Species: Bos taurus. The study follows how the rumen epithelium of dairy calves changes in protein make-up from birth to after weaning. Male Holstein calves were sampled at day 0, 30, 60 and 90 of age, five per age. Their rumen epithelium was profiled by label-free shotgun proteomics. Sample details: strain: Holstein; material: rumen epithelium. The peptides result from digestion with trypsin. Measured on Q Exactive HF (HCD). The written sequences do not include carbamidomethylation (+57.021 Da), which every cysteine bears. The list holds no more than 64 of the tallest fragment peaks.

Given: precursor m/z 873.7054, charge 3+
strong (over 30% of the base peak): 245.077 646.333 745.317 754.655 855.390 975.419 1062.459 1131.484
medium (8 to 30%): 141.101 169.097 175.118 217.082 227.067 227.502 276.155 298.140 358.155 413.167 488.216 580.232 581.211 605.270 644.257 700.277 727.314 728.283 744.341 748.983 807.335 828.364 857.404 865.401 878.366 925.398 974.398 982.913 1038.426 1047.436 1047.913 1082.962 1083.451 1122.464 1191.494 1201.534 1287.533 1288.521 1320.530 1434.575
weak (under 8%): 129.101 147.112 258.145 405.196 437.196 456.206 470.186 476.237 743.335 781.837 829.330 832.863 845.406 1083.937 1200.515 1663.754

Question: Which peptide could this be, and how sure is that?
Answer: EDLPAEN(deam)GETKNEESPASDEAEEK
Chance of being right: 98%

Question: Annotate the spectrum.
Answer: y1-18 at 129.101 | internal PA-28 at 141.101 | y1 at 147.112 | internal PA at 169.097 | a2 at 217.082 | b2-18 at 227.067 | b2 at 245.077 | y2-18 at 258.145 | y2 at 276.155 | internal PAE at 298.140 | b3 at 358.155 | y3 at 405.196 | internal PAEN(deam) at 413.167 | b4-18 at 437.196 | internal PAEN(deam)G at 470.186 | y4 at 476.237 | y9^2 at 488.216 | y5 at 605.270 | y21^3 at 754.655 | y14^2 at 781.837 | y7 at 807.335 | y8 at 878.366 | y17^2 at 925.398 | y18-17^2 at 974.398 | y9 at 975.419 | y18^2 at 982.913 | y19-18^2 at 1038.426 | y19^2 at 1047.436 | y10 at 1062.459 | y20^2 at 1082.962 | y21-18^2 at 1122.464 | y21^2 at 1131.484 | y11 at 1191.494 | y12 at 1320.530 | y13 at 1434.575 | y15 at 1663.754